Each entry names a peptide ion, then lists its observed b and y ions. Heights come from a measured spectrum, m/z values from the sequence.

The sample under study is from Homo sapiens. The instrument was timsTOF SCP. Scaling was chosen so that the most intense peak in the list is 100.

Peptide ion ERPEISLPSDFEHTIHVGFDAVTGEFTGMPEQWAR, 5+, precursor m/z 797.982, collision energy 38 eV
246.16 50 y2+
393.70 37 y6++
432.24 47 y3+
512.25 73 b4+
560.29 59 y4+
689.34 39 y5+
700.84 100 b12++
712.36 52 b6+
786.39 43 y6+
825.45 35 b7+
917.43 48 y7+
974.45 43 y8+
1075.50 45 y9+
1318.14 34 b24++

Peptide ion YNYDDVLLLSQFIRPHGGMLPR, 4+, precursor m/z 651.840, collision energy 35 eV
385.26 28 y3+
567.32 17 y10++
640.86 95 y11++
704.89 34 y12++
748.40 73 y13++
770.30 21 b6+
804.94 71 y14++
861.49 100 y15++
864.45 67 y8+
883.38 58 b7+
918.03 87 y16++

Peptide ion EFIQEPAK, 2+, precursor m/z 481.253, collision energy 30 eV
277.12 76 b2+
315.20 92 y3+
444.25 72 y4+
572.30 71 y5+
685.39 100 y6+

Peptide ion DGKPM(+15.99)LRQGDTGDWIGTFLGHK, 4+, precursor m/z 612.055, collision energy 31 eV
454.28 97 y4+
529.79 99 y9++
557.77 80 b10++
601.35 62 y5+
694.32 100 b13++
702.39 41 y6+
752.36 73 y14++
759.41 58 y7+
787.36 60 b14++
843.90 100 b15++
872.50 75 y8+
942.48 45 b8+
950.99 7 y17++
996.47 51 b18++
1173.61 7 y10+

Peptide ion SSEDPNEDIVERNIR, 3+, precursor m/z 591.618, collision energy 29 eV
419.14 60 b4+
677.86 77 y11++
735.37 100 y12++
799.87 100 b14++
799.89 62 y13++

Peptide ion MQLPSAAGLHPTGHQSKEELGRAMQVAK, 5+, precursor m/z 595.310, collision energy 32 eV
260.11 76 b2+
317.22 40 y3+
373.19 33 b3+
445.28 100 y4+
647.35 37 y6+
723.89 68 y13++
787.92 95 y14++
807.40 73 b16++
856.45 50 y15++
871.44 28 b17++
884.96 55 y16++
984.01 39 y18++
1109.08 39 y20++
1231.65 24 y11+

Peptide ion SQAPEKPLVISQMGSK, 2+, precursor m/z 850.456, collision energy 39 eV
422.21 55 y4+
513.23 61 b5+
637.30 45 y6+
641.33 51 b6+
750.38 60 y7+
851.46 100 b8+
1059.59 36 y10+
1413.78 34 y13+

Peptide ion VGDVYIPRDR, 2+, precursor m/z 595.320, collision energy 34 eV
272.12 100 b3+
290.15 24 y2+
371.19 90 b4+
446.25 27 y3+
534.26 38 b5+
543.30 75 y4+
647.34 40 b6+
656.38 34 y5+
744.39 44 b7+
819.45 53 y6+
900.49 14 b8+
918.52 4 y7+
1015.52 59 b9+
1033.54 26 y8+
1090.56 26 y9+

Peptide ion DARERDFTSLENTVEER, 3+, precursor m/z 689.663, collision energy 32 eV
304.16 43 y2+
343.17 72 b3+
372.18 65 b6++
495.25 45 y8++
496.23 81 b8++
532.27 60 y4+
747.36 51 y6+
798.39 68 y13++
817.89 58 b14++
862.91 83 y14++
882.41 76 b15++
946.93 100 b16++
989.49 53 y8+
1076.52 15 y9+
1177.57 52 y10+
1634.78 6 b14+

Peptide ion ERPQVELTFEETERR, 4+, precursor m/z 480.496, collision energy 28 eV
331.22 55 y2+
345.68 67 y5++
483.74 41 y7++
511.26 61 b4+
534.26 100 y8++
590.80 64 y9++
610.33 48 b5+
655.32 86 y10++
690.35 48 y5+
704.86 58 y11++
739.37 55 b6+